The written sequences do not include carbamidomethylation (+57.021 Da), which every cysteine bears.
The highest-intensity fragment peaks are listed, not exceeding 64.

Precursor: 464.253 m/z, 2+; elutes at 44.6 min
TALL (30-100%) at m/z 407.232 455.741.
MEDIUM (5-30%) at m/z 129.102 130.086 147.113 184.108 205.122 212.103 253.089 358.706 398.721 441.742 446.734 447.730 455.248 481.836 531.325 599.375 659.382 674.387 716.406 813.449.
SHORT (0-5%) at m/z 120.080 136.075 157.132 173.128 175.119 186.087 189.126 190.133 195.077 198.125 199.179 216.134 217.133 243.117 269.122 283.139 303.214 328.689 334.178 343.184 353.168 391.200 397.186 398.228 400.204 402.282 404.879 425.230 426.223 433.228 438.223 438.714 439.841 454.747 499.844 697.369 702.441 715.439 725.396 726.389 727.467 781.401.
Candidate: NPGQEVRK - 99%
Mods: none
Formula: C38H66N14O13
Intensity explained: 66%
Cleavages seen: 7 of 7
Precursor neutral mass: 926.491 Da
Annotation: 129.102: y1-H2O, 130.086: y1-NH3, 147.113: y1, 184.108: a2, 186.087: int GQ, 195.077: b2-NH3, 212.103: b2, 269.122: b3, 283.139: int PGQ, 303.214: y2, 358.706: y6^2, 391.200: b7^2, 397.186: b4, 398.228: y7-H2O^2, 398.721: y7-NH3^2, 402.282: y3, 407.232: y7^2, 455.248: precursor-H2O^2, 455.741: precursor-NH3^2, 531.325: y4, 659.382: y5, 716.406: y6, 781.401: b7

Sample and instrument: Experimental condition: run type: standard. The fragments were produced by HCD. The sample consists of synthetic peptides.